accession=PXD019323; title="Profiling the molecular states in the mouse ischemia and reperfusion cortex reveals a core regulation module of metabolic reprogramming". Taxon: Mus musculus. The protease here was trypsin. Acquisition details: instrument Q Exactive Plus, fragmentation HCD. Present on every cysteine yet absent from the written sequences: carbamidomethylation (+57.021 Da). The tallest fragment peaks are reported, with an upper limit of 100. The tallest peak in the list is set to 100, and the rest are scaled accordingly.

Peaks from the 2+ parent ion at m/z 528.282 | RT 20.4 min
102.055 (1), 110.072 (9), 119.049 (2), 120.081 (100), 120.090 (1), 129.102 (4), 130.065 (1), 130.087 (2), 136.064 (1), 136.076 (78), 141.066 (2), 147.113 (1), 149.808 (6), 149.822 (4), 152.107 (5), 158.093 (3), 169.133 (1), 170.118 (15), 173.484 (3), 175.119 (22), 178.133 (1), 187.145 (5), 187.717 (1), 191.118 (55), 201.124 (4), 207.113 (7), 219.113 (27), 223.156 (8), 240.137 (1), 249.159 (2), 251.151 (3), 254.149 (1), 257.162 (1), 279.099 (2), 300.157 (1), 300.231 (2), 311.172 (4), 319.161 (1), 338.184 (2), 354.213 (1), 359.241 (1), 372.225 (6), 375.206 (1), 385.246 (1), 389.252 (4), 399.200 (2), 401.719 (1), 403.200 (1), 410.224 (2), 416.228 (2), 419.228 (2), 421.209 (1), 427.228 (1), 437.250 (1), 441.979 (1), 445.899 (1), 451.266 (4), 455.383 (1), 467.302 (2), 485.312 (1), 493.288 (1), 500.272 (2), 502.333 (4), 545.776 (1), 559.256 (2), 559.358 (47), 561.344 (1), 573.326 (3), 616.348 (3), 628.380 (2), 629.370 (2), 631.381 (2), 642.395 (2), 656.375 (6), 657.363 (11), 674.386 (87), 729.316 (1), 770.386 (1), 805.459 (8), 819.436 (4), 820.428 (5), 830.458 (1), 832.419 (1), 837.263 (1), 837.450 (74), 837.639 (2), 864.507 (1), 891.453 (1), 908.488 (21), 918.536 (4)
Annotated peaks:
120.081,imm. F
136.076,imm. Y
158.093,y1-NH3
175.119,y1
191.118,a2
219.113,b2
279.099,int(YD)
372.225,y2-NH3
385.246,int(GLK[hydroxyisobutyryl])
389.252,y2
410.224,y6-H2O²⁺
419.228,y6²⁺
485.312,y3-NH3
500.272,int(DGLK[hydroxyisobutyryl])
502.333,y3
559.358,y4
656.375,y5-H2O
657.363,y5-NH3
674.386,y5
819.436,y6-H2O
820.428,y6-NH3
837.450,y6
891.453,y7-NH3
908.488,y7
Peptide candidates: {"FAYDGLK[hydroxyisobutyryl]R": 0.90}
Modifications: hydroxyisobutyrylation on K7 | Elemental formula: C49H74N12O14 | Matched intensity: 78% | Protein: NADH-ubiquinone oxidoreductase 75 kDa subunit, mitochondrial (Ndufs1, Q91VD9) | Residues: 292-299 | Protein's organism: Mus musculus